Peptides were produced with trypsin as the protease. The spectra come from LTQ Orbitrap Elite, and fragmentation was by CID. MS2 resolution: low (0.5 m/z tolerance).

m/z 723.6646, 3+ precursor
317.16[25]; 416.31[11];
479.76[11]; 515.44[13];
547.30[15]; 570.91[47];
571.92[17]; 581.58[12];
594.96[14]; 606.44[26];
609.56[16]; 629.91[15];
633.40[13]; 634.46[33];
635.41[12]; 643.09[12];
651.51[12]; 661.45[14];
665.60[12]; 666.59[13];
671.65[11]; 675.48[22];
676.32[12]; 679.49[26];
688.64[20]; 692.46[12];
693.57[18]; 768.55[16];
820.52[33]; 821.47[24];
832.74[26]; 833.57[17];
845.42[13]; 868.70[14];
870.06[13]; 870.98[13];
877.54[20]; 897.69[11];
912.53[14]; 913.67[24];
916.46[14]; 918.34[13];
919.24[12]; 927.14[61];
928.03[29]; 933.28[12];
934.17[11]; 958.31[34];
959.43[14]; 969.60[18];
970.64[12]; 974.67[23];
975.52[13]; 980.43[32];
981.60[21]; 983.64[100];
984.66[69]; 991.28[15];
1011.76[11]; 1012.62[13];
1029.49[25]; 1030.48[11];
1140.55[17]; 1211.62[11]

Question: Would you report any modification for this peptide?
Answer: Yes, the peptide carries carbamidomethylation on C11 and carbamidomethylation on C12.

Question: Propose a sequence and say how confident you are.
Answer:
* VTHGDDYGIAC[Carbamidomethyl]C[Carbamidomethyl]VSSMVIGK, 99%

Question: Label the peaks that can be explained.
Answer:
317.16: y3
416.31: y4
479.76: b9^2
515.44: b10^2
547.30: y5
570.91: y10^2
606.44: y11^2
634.46: y6
635.41: y6 iso1
675.48: b12^2
768.55: b14^2
820.52: y8
845.42: b8
877.54: b16^2
916.46: y17^2
927.14: b17^2
958.31: b9
959.43: b9 iso1
974.67: b18-H2O^2
980.43: y9
981.60: y9 iso1
983.64: b18^2
1029.49: b10
1030.48: b10 iso1
1140.55: y10
1211.62: y11

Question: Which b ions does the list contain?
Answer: b8, b9, b10, b12, b14, b16, b17 and b18.

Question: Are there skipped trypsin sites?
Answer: Count: 0.

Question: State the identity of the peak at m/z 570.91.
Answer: For m/z 570.91, the assignment is y10^2: the last 10 residues (CCVSSMVIGK), charge 2+.